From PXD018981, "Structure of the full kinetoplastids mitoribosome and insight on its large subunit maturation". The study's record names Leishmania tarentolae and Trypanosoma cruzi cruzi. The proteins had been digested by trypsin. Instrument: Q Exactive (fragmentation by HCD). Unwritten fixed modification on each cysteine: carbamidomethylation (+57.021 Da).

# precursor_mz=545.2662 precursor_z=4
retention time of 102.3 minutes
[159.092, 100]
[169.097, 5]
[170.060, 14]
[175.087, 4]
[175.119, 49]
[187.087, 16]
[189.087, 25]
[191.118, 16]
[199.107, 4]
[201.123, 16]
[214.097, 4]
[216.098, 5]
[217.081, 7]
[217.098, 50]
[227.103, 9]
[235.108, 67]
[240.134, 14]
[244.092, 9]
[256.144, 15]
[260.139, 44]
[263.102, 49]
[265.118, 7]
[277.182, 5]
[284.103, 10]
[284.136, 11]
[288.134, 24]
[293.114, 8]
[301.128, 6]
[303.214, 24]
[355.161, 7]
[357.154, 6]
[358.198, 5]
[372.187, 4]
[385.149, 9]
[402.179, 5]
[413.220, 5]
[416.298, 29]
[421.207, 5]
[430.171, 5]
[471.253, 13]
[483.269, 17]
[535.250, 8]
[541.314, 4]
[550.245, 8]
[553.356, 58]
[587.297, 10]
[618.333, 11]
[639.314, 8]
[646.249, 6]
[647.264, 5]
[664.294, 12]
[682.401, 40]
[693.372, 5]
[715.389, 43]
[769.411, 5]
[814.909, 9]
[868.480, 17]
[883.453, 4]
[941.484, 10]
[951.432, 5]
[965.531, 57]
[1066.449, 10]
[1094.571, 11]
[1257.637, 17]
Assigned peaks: 175.119 = y1 | 303.214 = y2 | 416.298 = y3 | 553.356 = y4 | 277.182 = y4^2 | 682.401 = y5 | 868.480 = y6 | 965.531 = y7 | 483.269 = y7^2 | 1094.571 = y8 | 1257.637 = y9 | 693.372 = y10^2 | 814.909 = y12^2 | 639.314 = y14^3 | 263.102 = b2 | 235.108 = a2 | 189.087 = DT-CO internal | 199.107 = EP-CO internal | 216.098 = NE-CO internal | 217.081 = DT internal | 227.103 = EP internal | 244.092 = NE internal | 260.139 = TW-CO internal | 265.118 = YE-CO internal | 288.134 = TW internal | 293.114 = YE internal | 301.128 = WN internal | 372.187 = NEK internal | 402.179 = TWN internal | 421.207 = EKY internal | 430.171 = WNE internal | 535.250 = NEKY internal | 550.245 = PWEH internal | 159.092 = W immonium
Sequences that fit:
1. FDTWNEKYEPWEHLKR - 99%
Elemental formula: C102H140N26O28
Theoretical neutral mass: 2177.0330 Da
Precursor mass error: +1.2 ppm
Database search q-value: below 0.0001
Taxon: Leishmania tarentolae
Neutral mass: 2177.036 Da
Stretches of unproven order: F1-D2, T3-W4, N5-E6